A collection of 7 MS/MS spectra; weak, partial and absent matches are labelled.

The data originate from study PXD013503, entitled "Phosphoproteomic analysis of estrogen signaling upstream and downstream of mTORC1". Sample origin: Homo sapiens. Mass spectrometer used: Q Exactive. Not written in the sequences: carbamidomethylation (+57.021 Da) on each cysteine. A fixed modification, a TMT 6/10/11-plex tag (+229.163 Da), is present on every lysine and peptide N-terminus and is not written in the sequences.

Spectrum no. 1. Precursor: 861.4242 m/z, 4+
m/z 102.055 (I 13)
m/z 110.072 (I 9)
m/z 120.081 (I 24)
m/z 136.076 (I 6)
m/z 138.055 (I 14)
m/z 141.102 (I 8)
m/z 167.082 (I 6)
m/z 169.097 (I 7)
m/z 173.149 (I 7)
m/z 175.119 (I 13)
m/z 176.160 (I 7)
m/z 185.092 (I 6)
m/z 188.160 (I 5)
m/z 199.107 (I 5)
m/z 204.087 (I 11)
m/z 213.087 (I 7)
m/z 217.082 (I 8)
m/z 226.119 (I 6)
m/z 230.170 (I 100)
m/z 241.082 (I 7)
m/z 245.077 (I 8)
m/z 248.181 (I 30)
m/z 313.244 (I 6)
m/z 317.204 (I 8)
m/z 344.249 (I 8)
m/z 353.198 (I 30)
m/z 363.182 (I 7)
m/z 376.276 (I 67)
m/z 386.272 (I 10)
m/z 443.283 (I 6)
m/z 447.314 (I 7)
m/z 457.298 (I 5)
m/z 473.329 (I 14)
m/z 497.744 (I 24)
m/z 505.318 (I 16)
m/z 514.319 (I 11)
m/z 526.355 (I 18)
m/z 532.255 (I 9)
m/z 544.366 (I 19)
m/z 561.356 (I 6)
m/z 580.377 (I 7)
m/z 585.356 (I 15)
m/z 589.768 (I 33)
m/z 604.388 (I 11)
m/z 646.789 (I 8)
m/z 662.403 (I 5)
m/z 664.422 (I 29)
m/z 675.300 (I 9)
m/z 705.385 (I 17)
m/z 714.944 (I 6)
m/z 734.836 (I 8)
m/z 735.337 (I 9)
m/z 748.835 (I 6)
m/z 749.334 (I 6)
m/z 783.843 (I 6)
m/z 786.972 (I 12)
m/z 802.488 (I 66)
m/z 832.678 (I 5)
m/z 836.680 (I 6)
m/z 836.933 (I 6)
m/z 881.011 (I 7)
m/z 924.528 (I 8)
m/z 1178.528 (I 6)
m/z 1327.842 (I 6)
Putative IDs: not identified
Observed mass: 3441.668 Da

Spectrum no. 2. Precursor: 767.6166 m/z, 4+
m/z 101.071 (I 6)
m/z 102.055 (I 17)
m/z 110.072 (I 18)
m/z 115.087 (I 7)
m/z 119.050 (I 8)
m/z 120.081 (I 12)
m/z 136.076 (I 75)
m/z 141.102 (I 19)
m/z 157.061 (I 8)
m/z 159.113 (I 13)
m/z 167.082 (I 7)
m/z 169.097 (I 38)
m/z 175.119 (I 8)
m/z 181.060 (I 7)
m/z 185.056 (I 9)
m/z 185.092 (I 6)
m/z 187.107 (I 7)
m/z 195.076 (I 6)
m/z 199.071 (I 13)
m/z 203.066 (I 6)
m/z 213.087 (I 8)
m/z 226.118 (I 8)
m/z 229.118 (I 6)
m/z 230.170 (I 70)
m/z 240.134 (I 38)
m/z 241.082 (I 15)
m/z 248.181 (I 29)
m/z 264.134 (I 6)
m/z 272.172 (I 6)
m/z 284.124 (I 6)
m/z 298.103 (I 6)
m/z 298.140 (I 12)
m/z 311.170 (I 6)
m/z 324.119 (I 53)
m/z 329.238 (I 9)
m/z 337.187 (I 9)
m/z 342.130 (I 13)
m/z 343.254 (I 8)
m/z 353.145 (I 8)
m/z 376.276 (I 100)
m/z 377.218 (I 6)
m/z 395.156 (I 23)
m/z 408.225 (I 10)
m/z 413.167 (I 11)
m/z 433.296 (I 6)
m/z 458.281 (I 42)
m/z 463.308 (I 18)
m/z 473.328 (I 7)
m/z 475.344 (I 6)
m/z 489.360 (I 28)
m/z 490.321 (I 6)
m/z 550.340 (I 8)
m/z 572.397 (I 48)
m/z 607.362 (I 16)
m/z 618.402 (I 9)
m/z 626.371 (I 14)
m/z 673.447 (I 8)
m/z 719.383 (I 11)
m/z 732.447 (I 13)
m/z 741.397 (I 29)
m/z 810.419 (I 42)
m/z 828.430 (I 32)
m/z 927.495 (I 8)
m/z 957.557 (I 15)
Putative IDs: no confident match
Observed mass: 3066.437 Da

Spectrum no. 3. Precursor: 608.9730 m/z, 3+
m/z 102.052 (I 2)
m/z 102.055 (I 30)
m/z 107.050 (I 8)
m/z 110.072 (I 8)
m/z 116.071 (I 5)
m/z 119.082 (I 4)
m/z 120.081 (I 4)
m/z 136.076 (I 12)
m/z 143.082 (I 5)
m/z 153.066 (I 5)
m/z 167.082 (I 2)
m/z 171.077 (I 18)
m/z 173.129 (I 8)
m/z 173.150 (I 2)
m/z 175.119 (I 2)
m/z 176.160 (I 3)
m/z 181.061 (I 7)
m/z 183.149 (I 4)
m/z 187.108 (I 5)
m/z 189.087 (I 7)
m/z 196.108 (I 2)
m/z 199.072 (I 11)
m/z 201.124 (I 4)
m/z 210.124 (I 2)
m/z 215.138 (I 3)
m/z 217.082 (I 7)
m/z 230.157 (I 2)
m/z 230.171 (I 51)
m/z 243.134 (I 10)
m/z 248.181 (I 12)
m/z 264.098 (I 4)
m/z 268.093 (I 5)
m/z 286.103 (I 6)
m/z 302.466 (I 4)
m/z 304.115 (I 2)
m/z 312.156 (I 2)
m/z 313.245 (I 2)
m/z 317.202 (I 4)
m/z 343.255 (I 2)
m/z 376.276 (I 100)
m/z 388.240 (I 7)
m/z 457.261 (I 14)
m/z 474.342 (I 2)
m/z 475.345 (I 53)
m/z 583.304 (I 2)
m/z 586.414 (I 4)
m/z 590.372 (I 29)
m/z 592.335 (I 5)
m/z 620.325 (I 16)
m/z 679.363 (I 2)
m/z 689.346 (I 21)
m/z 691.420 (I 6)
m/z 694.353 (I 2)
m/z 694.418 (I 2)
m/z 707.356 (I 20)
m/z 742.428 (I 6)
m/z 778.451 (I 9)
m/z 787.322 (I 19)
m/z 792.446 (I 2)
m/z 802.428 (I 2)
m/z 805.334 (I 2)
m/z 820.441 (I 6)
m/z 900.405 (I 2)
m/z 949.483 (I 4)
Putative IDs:
- SAS[Phospho]YSLESTDVK	98%
Molecular formula: C70[13C]8H128N15[15N]2O30P
Protein: GRB2-associated and regulator of MAPK protein 1 (GAREM1, Q9H706)
Observed mass: 1823.897 Da
Ions assigned:
* 102.055 = E immonium
* 136.076 = Y immonium
* 171.077 = internal-ST-H2O
* 173.129 = internal-SL-CO
* 189.087 = internal-ST
* 199.072 = internal-ES-H2O
* 201.124 = internal-SL
* 215.138 = internal-LE-CO
* 217.082 = internal-ES
* 230.171 = whole tag
* 243.134 = internal-LE
* 286.103 = internal-STD-H2O
* 304.115 = internal-STD
* 317.202 = b1
* 376.276 = y1
* 388.240 = b2
* 457.261 = b3-H3PO4
* 475.345 = y2
* 590.372 = y3
* 620.325 = b4-H3PO4
* 691.420 = y4
* 707.356 = b5-H3PO4
* 778.451 = y5
* 787.322 = b5-H2O
* 805.334 = b5
* 820.441 = b6-H3PO4
* 900.405 = b6-H2O
* 949.483 = b7-H3PO4

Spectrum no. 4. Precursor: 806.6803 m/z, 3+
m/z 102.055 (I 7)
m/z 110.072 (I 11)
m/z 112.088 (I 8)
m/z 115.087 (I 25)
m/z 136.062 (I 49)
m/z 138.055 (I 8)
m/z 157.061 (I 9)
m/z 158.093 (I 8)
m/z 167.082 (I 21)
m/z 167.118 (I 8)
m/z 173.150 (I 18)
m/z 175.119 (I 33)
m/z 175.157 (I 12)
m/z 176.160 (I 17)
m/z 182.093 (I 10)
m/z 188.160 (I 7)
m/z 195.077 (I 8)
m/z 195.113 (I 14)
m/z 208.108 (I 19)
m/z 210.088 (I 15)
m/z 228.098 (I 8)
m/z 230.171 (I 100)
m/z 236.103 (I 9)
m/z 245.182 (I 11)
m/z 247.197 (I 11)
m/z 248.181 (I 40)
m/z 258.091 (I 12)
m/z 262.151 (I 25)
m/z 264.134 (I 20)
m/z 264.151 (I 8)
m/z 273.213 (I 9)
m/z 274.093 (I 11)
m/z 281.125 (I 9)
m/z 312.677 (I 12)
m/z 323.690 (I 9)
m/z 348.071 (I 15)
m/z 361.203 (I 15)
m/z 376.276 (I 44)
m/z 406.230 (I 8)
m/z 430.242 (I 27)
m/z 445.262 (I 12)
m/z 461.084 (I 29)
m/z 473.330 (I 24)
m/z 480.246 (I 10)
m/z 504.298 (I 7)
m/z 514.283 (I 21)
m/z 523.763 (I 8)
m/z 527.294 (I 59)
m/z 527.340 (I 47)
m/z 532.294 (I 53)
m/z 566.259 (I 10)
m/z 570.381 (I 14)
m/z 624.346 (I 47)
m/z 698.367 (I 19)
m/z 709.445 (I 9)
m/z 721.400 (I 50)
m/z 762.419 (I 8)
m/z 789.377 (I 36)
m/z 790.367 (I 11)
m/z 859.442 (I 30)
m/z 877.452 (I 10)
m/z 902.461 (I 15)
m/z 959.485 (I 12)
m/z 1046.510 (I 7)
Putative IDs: no confident match
Observed mass: 2417.019 Da

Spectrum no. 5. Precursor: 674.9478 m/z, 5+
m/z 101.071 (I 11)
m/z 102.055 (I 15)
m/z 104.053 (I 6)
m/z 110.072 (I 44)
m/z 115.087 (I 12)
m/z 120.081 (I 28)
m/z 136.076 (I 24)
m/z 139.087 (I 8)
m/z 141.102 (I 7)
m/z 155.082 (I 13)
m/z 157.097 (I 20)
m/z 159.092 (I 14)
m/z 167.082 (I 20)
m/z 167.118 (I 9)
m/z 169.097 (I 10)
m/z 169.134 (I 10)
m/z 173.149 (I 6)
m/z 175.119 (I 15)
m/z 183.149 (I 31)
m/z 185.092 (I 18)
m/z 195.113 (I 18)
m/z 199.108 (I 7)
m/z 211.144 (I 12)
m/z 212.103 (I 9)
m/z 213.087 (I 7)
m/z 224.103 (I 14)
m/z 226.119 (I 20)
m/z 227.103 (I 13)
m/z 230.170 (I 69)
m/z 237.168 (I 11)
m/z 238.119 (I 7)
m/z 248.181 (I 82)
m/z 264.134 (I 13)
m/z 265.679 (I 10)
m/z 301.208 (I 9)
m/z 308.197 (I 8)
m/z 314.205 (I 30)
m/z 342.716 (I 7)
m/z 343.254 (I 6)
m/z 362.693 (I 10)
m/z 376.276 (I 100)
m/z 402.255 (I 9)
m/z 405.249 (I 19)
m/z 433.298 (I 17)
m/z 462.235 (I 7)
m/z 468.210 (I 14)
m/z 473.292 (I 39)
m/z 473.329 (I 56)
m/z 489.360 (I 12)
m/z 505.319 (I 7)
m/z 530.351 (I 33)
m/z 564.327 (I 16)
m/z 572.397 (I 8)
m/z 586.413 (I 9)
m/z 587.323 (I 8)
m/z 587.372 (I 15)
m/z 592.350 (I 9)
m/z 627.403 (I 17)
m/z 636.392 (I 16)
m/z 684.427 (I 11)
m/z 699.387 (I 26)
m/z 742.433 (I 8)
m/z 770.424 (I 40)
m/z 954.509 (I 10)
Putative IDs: no confident match
Observed mass: 3369.703 Da

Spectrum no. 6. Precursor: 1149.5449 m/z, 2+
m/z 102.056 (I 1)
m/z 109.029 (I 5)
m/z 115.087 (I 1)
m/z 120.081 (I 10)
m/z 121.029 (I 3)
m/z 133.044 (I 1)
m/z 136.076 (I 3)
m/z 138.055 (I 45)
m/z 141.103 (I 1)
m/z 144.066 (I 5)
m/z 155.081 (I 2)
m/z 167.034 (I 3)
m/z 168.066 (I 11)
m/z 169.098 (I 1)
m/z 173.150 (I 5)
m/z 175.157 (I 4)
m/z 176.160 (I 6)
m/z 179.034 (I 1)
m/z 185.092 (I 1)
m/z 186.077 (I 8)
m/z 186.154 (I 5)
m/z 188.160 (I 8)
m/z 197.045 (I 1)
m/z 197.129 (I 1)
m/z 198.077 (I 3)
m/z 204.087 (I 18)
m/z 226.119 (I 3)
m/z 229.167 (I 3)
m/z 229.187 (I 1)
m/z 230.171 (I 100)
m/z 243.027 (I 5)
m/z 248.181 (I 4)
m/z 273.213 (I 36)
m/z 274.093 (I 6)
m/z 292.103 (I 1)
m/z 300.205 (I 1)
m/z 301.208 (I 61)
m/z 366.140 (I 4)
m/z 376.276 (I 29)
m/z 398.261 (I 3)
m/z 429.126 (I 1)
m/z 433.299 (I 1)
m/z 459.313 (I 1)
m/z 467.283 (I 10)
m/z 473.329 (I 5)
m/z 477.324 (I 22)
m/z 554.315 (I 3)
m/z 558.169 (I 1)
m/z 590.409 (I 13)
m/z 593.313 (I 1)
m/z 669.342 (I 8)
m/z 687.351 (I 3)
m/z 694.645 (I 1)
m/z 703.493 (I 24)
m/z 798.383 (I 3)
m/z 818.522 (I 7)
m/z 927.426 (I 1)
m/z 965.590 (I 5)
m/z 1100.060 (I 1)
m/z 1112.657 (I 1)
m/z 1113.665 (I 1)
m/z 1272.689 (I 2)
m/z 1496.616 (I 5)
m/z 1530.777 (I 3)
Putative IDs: no peptide assigned
Observed mass: 2297.075 Da

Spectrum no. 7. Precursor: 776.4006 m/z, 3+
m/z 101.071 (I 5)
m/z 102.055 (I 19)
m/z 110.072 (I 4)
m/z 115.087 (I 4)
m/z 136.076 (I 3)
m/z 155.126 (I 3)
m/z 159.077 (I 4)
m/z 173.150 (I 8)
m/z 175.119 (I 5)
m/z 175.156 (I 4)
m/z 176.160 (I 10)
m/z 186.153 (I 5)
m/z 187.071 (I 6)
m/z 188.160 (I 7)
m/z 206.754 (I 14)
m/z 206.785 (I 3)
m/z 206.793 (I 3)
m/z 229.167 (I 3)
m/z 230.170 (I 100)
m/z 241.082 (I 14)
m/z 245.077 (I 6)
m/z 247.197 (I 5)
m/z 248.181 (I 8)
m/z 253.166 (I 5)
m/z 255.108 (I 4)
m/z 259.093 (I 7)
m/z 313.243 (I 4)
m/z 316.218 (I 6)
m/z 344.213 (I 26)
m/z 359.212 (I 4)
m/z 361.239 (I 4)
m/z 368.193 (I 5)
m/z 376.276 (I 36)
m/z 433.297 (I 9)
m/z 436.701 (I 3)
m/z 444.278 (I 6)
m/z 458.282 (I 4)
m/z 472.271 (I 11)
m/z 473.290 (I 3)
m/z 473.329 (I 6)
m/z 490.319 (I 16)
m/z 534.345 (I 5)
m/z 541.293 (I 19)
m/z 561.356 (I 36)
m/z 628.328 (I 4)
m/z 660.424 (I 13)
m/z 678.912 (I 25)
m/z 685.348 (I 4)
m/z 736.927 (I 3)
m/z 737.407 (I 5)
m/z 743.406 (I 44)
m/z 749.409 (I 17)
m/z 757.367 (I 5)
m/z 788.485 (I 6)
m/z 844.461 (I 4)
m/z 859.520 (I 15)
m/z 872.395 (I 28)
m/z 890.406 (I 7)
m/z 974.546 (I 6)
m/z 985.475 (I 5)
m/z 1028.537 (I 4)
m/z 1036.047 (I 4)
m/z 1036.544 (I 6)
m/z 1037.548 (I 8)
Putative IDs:
- NQS[Phospho]SEDILRDAQVANK selected as M+1	90%
- NQSS[Phospho]EDILRDAQVANK selected as M+1	5%
Positional isomers that this scan does not fully resolve.
Molecular formula: C88[13C]8H163N26[15N]2O36P
Protein: Apoptosis-stimulating of p53 protein 2 (TP53BP2, Q13625)
Observed mass: 2326.180 Da (M+1 peak)
Ions assigned (top candidate):
* 101.071 = Q immonium
* 102.055 = E immonium
* 159.077 = internal-DA-CO
* 187.071 = internal-DA
* 230.170 = whole tag
* 245.077 = internal-ED
* 316.218 = a1
* 344.213 = b1
* 376.276 = y1
* 444.278 = a2
* 472.271 = b2
* 473.290 = y2-NH3
* 490.319 = y2
* 541.293 = b3-H3PO4
* 561.356 = y3
* 628.328 = b4-H3PO4
* 660.424 = y4
* 678.912 = y10 2+
* 685.348 = b10-H3PO4 2+
* 743.406 = precursor-H3PO4 3+
* 757.367 = b5-H3PO4
* 788.485 = y5
* 844.461 = y13 2+
* 859.520 = y6
* 872.395 = b6-H3PO4
* 974.546 = y7
* 985.475 = b7-H3PO4